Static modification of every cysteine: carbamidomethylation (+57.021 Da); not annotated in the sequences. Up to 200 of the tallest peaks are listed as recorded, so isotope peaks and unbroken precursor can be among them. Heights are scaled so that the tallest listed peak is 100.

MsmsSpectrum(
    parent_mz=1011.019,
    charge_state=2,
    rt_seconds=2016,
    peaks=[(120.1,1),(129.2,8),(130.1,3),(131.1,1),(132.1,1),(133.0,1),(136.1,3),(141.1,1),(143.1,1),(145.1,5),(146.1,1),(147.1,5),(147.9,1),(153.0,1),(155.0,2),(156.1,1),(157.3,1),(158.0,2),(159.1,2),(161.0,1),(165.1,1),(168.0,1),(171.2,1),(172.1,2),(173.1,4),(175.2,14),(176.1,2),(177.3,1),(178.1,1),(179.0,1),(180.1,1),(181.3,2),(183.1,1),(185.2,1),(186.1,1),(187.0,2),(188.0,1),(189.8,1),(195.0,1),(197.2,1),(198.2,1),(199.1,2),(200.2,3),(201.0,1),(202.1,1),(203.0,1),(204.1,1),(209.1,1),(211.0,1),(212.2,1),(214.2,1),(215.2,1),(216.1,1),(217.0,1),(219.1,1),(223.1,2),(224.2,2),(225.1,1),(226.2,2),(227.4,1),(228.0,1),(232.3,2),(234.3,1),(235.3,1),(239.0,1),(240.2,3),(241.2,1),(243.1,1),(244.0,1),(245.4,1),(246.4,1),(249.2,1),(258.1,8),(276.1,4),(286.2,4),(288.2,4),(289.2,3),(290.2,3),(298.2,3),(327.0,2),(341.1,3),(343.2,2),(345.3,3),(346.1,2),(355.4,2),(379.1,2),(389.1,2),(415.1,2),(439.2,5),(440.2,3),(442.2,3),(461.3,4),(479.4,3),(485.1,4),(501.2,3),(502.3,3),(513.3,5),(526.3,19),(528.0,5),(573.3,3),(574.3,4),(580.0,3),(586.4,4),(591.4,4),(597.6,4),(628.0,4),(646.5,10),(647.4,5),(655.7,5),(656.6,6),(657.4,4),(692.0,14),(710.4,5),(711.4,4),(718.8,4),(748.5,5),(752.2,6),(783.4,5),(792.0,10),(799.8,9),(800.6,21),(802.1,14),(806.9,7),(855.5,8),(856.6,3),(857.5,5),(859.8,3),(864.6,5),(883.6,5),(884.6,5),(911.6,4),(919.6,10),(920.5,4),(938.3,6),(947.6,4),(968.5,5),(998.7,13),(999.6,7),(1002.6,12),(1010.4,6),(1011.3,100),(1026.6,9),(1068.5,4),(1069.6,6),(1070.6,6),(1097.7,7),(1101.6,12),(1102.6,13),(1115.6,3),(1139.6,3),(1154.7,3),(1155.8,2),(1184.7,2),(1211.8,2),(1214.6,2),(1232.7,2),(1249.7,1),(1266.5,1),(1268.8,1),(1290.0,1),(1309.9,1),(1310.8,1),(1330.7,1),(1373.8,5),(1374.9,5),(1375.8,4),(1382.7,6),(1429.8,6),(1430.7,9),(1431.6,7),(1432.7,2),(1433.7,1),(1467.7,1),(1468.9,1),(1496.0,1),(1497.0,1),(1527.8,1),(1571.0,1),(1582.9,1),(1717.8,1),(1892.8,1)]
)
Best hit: AKAEADRLIENGNISYEK
Chance of being right: 99%
Formula: C86H141N25O31; Theoretical neutral mass: 2020.0225 Da; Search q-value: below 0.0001; From protein: Cell division initiation protein (MSMEG_2416, A0QV18); Protein positions: 143-160; Measured neutral mass: 2020.023 Da; Order taken from the database: A1-K2, A3-D6, R7-L8
Identified fragments:
129.2 y1-H2O
136.1 Y immonium
147.1 y1
172.1 a2
183.1 b2-NH3
200.2 b2
276.1 y2
439.2 y3
526.3 y4
586.4 b6
692.0 b13(2+)
792.0 b15(2+)
855.5 b8
856.6 b8 13C
911.6 y16(2+)
968.5 b9
1097.7 b10
1211.8 b11
1268.8 b12
1382.7 b13
1496.0 b14
1497.0 b14 13C
1582.9 b15

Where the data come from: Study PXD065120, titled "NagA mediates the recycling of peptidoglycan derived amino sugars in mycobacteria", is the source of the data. The origin of the sample is Mycolicibacterium smegmatis. Recorded for this sample: material: whole cells; medium: Middlebrook 7H9; time: mid-exponential phase (OD600 0.8); genotype: wild type. Digest: trypsin. Acquisition was done on Orbitrap Fusion. Fragment m/z values are accurate only to about 0.5.